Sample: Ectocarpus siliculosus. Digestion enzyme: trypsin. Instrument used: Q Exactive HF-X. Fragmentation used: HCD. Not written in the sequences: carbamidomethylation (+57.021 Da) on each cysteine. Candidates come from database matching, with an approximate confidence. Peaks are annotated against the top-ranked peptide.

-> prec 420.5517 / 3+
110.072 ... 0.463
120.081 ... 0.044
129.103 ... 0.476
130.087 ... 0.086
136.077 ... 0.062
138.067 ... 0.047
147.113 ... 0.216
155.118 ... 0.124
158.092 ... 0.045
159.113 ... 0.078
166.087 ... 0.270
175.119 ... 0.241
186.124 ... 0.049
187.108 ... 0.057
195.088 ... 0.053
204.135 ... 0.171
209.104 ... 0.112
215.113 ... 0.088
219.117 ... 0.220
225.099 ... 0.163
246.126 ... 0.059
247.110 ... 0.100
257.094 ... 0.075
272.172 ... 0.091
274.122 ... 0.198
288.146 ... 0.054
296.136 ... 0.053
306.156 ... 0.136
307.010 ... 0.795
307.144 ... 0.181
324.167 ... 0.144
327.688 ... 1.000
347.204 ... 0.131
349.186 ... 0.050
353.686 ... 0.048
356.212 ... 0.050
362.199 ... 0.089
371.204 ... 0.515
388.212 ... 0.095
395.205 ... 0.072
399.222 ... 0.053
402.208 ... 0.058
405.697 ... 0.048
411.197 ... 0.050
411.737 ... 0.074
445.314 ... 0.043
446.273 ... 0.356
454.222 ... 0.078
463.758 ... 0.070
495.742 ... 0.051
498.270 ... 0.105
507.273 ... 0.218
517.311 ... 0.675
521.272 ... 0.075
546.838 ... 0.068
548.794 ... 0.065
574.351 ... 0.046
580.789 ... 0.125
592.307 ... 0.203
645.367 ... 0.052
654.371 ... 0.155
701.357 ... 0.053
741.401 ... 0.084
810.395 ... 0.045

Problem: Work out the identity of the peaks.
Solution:
- y1+, 147.11
- y2+, 204.14
- y4+, 445.31
- y5+, 574.35
- y6++, 356.21
- y9++, 463.76
- y10++, 507.27
- y11++, 580.79
- b2+, 247.11
- y1-H2O+, 129.10
- y1-NH3+, 130.09
- y2-H2O+, 186.12
- y2-NH3+, 187.11
- y6-H2O++, 347.20
- y10-H2O++, 498.27
- y11-CH4SO++, 548.79
- a2+, 219.12
- parent-CH4SO+++, 399.22
- internal GTH, 296.14
- immonium H, 110.07

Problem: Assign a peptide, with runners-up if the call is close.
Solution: VM(+15.99)SGGTHELKGK
Confidence: near certain
Alternatives: none

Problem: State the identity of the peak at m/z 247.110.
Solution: m/z 247.110, ion b2+, the first 2 residues (VM), charge 1+.